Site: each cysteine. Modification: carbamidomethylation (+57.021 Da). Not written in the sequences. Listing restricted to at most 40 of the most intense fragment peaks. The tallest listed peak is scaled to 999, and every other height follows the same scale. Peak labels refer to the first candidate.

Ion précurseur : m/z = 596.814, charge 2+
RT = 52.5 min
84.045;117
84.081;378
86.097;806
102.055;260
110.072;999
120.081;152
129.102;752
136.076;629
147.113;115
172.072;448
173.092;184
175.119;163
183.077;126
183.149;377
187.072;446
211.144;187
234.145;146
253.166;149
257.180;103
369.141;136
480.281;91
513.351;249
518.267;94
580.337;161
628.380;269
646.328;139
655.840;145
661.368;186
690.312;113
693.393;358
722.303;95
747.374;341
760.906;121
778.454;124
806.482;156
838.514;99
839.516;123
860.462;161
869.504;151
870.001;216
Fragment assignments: y1 (147.113) | y2 (234.145) | y4 (480.281) | y7 (693.393) | y8 (806.482) | y1-H2O (129.102) | b2-H2O (183.077) | b4-H2O (369.141) | a1 (102.055) | a2 (173.092) | imm E-H2O (84.045) | imm K-NH3 (84.081) | imm L/I (86.097) | imm F (120.081)
Call: EAGEIGGVFVSK
Posterior probability: 0.90
Modifications: none; Explained intensity: 38%; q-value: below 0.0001; Species: Ectocarpus siliculosus
Further peaks fit a co-eluting peptide: LRYVEVKHGRIAMLAIAGHLTQQNTR, 5+, precursor 595.94. Ions: y1 (175.119) | y4 (518.267) | y5 (646.328) | b5 (661.368) | y6 (747.374) | y7 (860.462)

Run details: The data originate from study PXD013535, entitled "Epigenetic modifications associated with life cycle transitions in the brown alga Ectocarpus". The origin of the sample is Ectocarpus siliculosus. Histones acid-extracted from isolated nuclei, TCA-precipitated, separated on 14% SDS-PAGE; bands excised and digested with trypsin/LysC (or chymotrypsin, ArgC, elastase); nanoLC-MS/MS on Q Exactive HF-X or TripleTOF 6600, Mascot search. The sample: strain: Ec32; material: histones from isolated nuclei; extract: acid-extracted histones, SDS-PAGE gel band, protease digest. The digest was prepared with trypsin. Peptides were fragmented with HCD and the spectra were recorded on Q Exactive HF-X.